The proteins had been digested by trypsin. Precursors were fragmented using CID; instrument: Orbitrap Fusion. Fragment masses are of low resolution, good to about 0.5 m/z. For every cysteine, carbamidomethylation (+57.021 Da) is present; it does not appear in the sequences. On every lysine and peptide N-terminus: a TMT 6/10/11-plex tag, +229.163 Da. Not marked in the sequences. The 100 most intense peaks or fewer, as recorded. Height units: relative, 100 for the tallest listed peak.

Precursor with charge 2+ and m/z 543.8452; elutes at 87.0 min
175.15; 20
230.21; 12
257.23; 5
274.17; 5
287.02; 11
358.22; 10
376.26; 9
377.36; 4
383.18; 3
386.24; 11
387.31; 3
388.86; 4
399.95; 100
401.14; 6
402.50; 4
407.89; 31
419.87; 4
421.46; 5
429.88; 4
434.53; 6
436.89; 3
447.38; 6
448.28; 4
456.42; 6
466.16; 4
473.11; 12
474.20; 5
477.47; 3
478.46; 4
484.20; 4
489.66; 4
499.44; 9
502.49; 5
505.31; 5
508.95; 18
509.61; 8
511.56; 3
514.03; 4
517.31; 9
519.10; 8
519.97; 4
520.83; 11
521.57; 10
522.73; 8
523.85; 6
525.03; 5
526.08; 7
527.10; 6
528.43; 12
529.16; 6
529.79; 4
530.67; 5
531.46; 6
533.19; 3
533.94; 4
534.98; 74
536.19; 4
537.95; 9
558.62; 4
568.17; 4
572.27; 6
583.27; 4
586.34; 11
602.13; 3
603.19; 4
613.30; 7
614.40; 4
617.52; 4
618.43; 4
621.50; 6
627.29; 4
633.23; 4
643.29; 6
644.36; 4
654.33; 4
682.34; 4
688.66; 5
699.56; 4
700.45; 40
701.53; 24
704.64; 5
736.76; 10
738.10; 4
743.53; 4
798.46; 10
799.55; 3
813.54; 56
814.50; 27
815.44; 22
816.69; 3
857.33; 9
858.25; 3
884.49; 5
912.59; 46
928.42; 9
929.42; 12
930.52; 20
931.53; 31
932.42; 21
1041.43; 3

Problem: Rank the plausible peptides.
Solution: GVSLNLVR (high, 99%)

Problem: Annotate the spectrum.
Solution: 175.15 [y1]; 274.17 [y2]; 387.31 [y3]; 386.24 [b2]; 586.34 [b4]; 700.45 [b5]; 813.54 [b6]; 912.59 [b7]; 682.34 [b5-H2O]; 358.22 [a2]; 534.98 [p-H2O++]; 814.50 [b6 isotope]